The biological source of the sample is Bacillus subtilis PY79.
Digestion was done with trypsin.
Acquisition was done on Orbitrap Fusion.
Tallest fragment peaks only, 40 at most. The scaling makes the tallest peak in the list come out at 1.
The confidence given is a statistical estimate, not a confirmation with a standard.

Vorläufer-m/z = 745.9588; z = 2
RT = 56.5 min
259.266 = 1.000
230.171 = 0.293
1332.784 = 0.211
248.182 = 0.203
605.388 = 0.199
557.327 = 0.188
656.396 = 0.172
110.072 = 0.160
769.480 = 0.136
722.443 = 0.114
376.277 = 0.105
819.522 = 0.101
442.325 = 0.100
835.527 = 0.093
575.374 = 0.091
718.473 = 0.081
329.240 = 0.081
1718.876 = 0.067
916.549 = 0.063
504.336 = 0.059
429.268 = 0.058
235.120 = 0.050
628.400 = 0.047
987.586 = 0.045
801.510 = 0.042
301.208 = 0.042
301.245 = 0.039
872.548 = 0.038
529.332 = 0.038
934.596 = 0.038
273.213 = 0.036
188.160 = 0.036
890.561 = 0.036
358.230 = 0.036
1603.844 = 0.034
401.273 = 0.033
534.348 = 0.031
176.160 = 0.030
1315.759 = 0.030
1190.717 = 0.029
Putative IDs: {"[+229.1629]-AGAQVIFAQK[+229.1629]": 0.99}
Chemical formula: C63[13C]8H117N15[15N]2O17
Explained intensity: 40%
Cleavages seen: 9 of 9
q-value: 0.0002
Residues the ladder does not order: none
Interpreted peaks: 230.171 (tag ion), 273.213 (a1), 301.208 (b1), 358.230 (b2), 376.277 (y1), 401.273 (a3), 429.268 (b3), 504.336 (y2), 529.332 (a4), 557.327 (b4), 575.374 (y3), 628.400 (a5), 656.396 (b5), 722.443 (y4), 769.480 (b6), 835.527 (y5), 916.549 (b7), 934.596 (y6), 987.586 (b8), 1190.717 (y9)